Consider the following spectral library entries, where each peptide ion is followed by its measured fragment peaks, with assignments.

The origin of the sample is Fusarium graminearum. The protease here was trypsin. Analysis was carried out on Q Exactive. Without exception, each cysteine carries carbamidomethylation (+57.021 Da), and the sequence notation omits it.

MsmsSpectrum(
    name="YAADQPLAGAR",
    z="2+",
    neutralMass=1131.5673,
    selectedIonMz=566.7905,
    ms2=[(84.045, 0.10, "imm(Q-NH3)"), (84.082, 0.10), (86.097, 0.18, "imm(L/I)"), (98.061, 0.06), (101.072, 0.13, "imm(Q)"), (102.056, 0.06), (110.072, 0.21), (115.087, 0.08, "internal AA-CO"), (116.071, 0.15), (120.081, 0.06), (129.103, 0.10), (130.086, 0.07), (136.076, 0.99, "imm(Y)"), (143.082, 0.14, "internal AA"), (143.118, 0.06), (147.113, 0.11), (159.092, 0.06), (161.092, 0.08), (171.077, 0.05), (173.129, 0.04), (175.119, 0.15, "y1"), (183.150, 0.04), (187.072, 0.08, "internal AD"), (199.107, 0.03), (199.182, 0.08), (201.124, 0.10), (207.114, 0.68, "a2"), (218.151, 0.04), (229.118, 0.04), (235.086, 0.04), (235.108, 0.64, "b2"), (235.132, 0.04), (244.093, 0.11, "internal DQ"), (251.103, 0.15), (258.109, 0.04, "internal AAD"), (275.137, 0.03), (282.182, 0.04, "internal PLA"), (289.163, 0.08), (292.680, 0.04, "y6(2+)"), (303.178, 0.10, "y3"), (306.146, 0.06, "b3"), (315.131, 0.08, "internal ADQ"), (347.705, 0.05), (348.159, 0.04), (357.186, 0.03, "y4-NH3"), (374.215, 0.08, "y4"), (390.214, 0.03), (407.157, 0.03), (421.172, 0.08, "b4"), (438.198, 0.04), (452.252, 0.03), (487.298, 0.07, "y5"), (522.275, 0.04), (581.258, 0.04), (584.260, 0.05), (584.353, 1.00, "y6"), (695.386, 0.14, "y7-NH3"), (712.412, 0.34, "y7"), (827.439, 0.26, "y8"), (898.476, 0.54, "y9"), (910.372, 0.04), (911.379, 0.07), (969.516, 0.15, "y10"), (1024.462, 0.07)]
)
Assignment confidence: high

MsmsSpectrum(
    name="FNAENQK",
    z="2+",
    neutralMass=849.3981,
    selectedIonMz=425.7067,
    ms2=[(70.066, 0.01), (84.082, 0.04, "imm(K-NH3)"), (86.097, 0.02), (87.056, 0.03, "imm(N)"), (88.040, 0.04), (101.072, 0.01, "imm(Q)"), (102.056, 0.02, "imm(E)"), (120.081, 1.00, "imm(F)"), (129.103, 0.05, "y1-H2O"), (130.087, 0.02, "y1-NH3"), (132.078, 0.01), (141.066, 0.02), (147.114, 0.02, "y1"), (158.093, 0.05, "internal NA-CO"), (165.103, 0.01), (173.129, 0.08), (175.087, 0.02), (175.119, 0.02), (186.088, 0.03, "internal NA"), (201.088, 0.01, "internal AE"), (217.098, 0.13), (226.084, 0.02), (228.066, 0.01), (234.124, 0.02, "a2"), (240.135, 0.01), (243.110, 0.03, "internal NQ"), (245.093, 0.06, "b2-NH3"), (257.162, 0.02, "y2-H2O"), (258.146, 0.05, "y2-NH3"), (262.120, 0.07, "b2"), (275.173, 0.03, "y2"), (288.136, 0.02), (298.105, 0.01), (315.131, 0.02, "internal NAE"), (332.157, 0.02), (335.147, 0.01), (337.152, 0.01), (354.180, 0.01), (355.163, 0.03), (372.190, 0.04, "y3-NH3"), (389.216, 0.08, "y3"), (409.221, 0.01), (417.180, 0.01), (500.249, 0.02, "y4-H2O"), (501.233, 0.01, "y4-NH3"), (518.260, 0.04, "y4"), (537.285, 0.02), (572.273, 0.01, "y5-NH3"), (589.296, 0.12, "y5"), (648.265, 0.01), (666.317, 0.02), (669.292, 0.01), (686.312, 0.04, "y6-NH3"), (703.339, 0.05, "y6")]
)
Assignment confidence: high

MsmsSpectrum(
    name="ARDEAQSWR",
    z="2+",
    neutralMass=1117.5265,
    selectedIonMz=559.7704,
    ms2=[(84.045, 0.11, "imm(E-H2O)"), (84.082, 0.23), (86.097, 0.28), (101.072, 0.27, "imm(Q)"), (102.056, 0.19, "imm(E)"), (110.072, 0.10), (112.088, 0.12, "imm(R-NH3)"), (113.072, 0.14), (115.087, 0.17), (116.071, 0.14), (129.066, 0.36), (129.103, 0.57), (129.111, 0.08), (130.066, 0.12), (130.086, 0.20), (143.082, 0.09), (147.113, 0.25), (155.082, 0.18), (158.093, 0.26, "y1-NH3"), (159.092, 0.47, "imm(W)"), (175.120, 1.00, "y1"), (198.089, 0.09), (200.103, 0.20), (203.085, 0.11), (211.120, 0.42, "b2-NH3"), (228.145, 0.08, "b2"), (244.166, 0.16), (246.124, 0.09, "internal SW-CO"), (246.157, 0.16), (255.110, 0.11), (258.146, 0.09), (271.142, 0.09), (274.121, 0.15, "internal SW"), (287.138, 0.09), (326.145, 0.10, "b3-NH3"), (343.174, 0.18, "b3"), (361.198, 0.13, "y2"), (448.230, 0.14, "y3"), (472.216, 0.14, "b4"), (502.275, 0.15), (515.741, 0.13, "y8-NH3(2+)"), (524.254, 0.11, "y8(2+)"), (542.258, 0.11), (543.254, 0.15, "b5"), (550.764, 0.18, "parent-H2O(2+)"), (551.264, 0.23, "parent-NH3(2+)"), (573.316, 0.43), (576.288, 0.11, "y4"), (647.328, 0.34, "y5"), (671.309, 0.29, "b6"), (686.396, 0.16), (691.366, 0.10), (730.347, 0.14, "a7"), (740.336, 0.09, "b7-H2O"), (743.421, 0.37), (747.352, 0.09), (758.347, 0.48, "b7"), (776.373, 0.24, "y6"), (830.444, 0.31), (891.395, 0.66, "y7"), (916.431, 0.19), (917.476, 0.22), (962.433, 0.11), (1030.486, 0.15, "y8-NH3")]
)
Assignment confidence: high

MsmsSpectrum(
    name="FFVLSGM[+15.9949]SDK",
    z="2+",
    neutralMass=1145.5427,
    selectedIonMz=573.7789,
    ms2=[(84.045, 0.05), (84.082, 0.06, "imm(K-NH3)"), (86.097, 0.36, "imm(L/I)"), (101.072, 0.09), (102.056, 0.04), (110.072, 0.04), (120.081, 1.00, "imm(F)"), (129.103, 0.09, "y1-H2O"), (130.087, 0.03, "y1-NH3"), (136.076, 0.05), (143.118, 0.07), (147.113, 0.05, "y1"), (157.062, 0.05), (159.092, 0.04), (171.113, 0.04), (174.088, 0.04), (175.119, 0.08), (183.114, 0.03), (185.056, 0.03), (185.166, 0.07, "internal VL-CO"), (189.088, 0.04), (199.071, 0.06), (200.140, 0.10), (202.083, 0.32), (213.160, 0.04, "internal VL"), (215.140, 0.04), (219.150, 0.04, "internal FV-CO"), (228.135, 0.05), (243.134, 0.05), (247.144, 0.03, "internal FV"), (262.140, 0.04, "y2"), (267.150, 0.68, "a2"), (270.146, 0.07), (279.134, 0.03), (295.145, 0.39, "b2"), (298.140, 0.08), (315.166, 0.06), (327.131, 0.06), (345.140, 0.04), (349.172, 0.05, "y3"), (394.213, 0.07, "b3"), (399.188, 0.03), (427.187, 0.03), (444.213, 0.03), (489.223, 0.03), (489.290, 0.08, "b4-H2O"), (553.229, 0.08, "y5"), (576.264, 0.17, "y6-CH4SO"), (588.349, 0.14), (640.263, 0.23, "y6"), (689.346, 0.19, "y7-CH4SO"), (701.431, 0.20), (704.399, 0.17), (749.380, 0.04), (753.346, 0.23, "y7"), (788.418, 0.21, "y8-CH4SO"), (803.462, 0.03), (830.473, 0.14), (852.416, 0.21, "y8"), (864.410, 0.04), (917.507, 0.04), (935.479, 0.03, "y9-CH4SO"), (943.560, 0.06), (977.489, 0.04)]
)
Assignment confidence: high

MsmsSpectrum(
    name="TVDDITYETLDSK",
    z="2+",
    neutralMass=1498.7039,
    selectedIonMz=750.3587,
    ms2=[(110.097, 0.01), (128.108, 0.05), (129.103, 0.05, "y1-H2O"), (130.087, 0.02, "y1-NH3"), (136.076, 0.03, "imm(Y)"), (147.113, 0.02, "y1"), (155.118, 0.01), (173.129, 1.00, "a2"), (187.145, 0.02, "internal IT-CO"), (197.128, 0.01, "internal IT-H2O"), (201.124, 0.29, "b2"), (215.104, 0.01, "internal VD"), (215.140, 0.02, "internal IT"), (216.134, 0.02, "y2-H2O"), (229.119, 0.03, "internal DI"), (231.062, 0.03, "internal DD"), (234.145, 0.11, "y2"), (237.124, 0.03, "internal TY-CO"), (265.119, 0.03, "internal TY"), (269.188, 0.01), (293.114, 0.02, "internal YE"), (298.141, 0.02, "b3-H2O"), (316.151, 0.07, "b3"), (330.129, 0.03, "internal VDD"), (330.167, 0.03, "internal DIT"), (331.163, 0.02, "y3-H2O"), (344.147, 0.03, "internal DDI"), (349.171, 0.07, "y3"), (376.150, 0.02, "internal TYE-H2O"), (394.161, 0.04, "internal TYE"), (413.171, 0.01, "b4-H2O"), (427.183, 0.09), (431.179, 0.14, "b4"), (441.196, 0.01), (444.245, 0.01, "y4-H2O"), (445.198, 0.05, "internal DDIT"), (462.261, 0.06, "y4"), (477.198, 0.02), (495.212, 0.02, "internal TYET"), (516.270, 0.02), (526.249, 0.02, "b5-H2O"), (563.306, 0.13, "y5"), (588.309, 0.01), (590.254, 0.03), (592.858, 0.02), (622.273, 0.01), (674.337, 0.02, "y6-H2O"), (691.299, 0.01), (692.352, 0.08, "y6"), (719.291, 0.02), (723.316, 0.01), (820.345, 0.02), (837.418, 0.01), (838.358, 0.02), (855.410, 0.13, "y7"), (892.676, 0.01), (931.921, 0.01), (933.421, 0.01), (956.458, 0.29, "y8"), (1069.542, 0.05, "y9"), (1184.577, 0.06, "y10"), (1185.563, 0.02), (1281.590, 0.03, "y11-H2O"), (1299.598, 0.25, "y11")]
)
Assignment confidence: high